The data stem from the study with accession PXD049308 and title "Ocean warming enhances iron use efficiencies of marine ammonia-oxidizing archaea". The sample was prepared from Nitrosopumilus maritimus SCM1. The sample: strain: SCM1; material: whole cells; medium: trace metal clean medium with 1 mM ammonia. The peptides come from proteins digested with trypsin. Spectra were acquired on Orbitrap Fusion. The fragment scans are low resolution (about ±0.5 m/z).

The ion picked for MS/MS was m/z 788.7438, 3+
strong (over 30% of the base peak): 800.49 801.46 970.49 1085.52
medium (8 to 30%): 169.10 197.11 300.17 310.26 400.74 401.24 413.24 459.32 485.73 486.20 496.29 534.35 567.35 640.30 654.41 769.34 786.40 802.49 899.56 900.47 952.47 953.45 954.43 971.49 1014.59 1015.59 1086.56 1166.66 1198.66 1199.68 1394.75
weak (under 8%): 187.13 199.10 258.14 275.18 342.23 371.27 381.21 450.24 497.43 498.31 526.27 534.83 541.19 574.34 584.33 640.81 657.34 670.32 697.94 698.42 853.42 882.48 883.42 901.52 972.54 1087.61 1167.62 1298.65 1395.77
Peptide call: QEWNVELAPVLADVPEDALQK (prob. 99%)
Modifications: none; Elemental formula: C106H166N26O35; Calculated mass: 2363.2009 Da; Share of listed intensity explained: 67%; Bond coverage: 12 of 20; Taxon: Nitrosopumilus maritimus; Precursor neutral mass: 2363.210 Da; Residues the ladder does not order: Q1-E2, W3-V5, L7-A8, P9-V10, P15-E16, A18-L19, Q20-K21
Matched peaks:
258.14 b2+
275.18 y2+
371.27 y3-NH3+
400.74 y7++
459.32 y4+
534.35 y10-H2O++ or b9++
541.19 b4-NH3+
574.34 y5+
640.30 b5-NH3+ or b11++
657.34 b5+
697.94 y13++
769.34 b6-NH3+
786.40 b6+
800.49 y7+
801.46 y7+ M+1
899.56 y8+
900.47 y8+ M+1
952.47 b8-H2O+
953.45 b17++ or b8-NH3+
970.49 b8+
971.49 b8+ M+1
1014.59 y9+
1015.59 y9+ M+1
1085.52 y10+
1086.56 y10+ M+1
1166.66 b10+
1167.62 b10+ M+1
1198.66 y11+
1199.68 y11+ M+1
1394.75 y13+
1395.77 y13+ M+1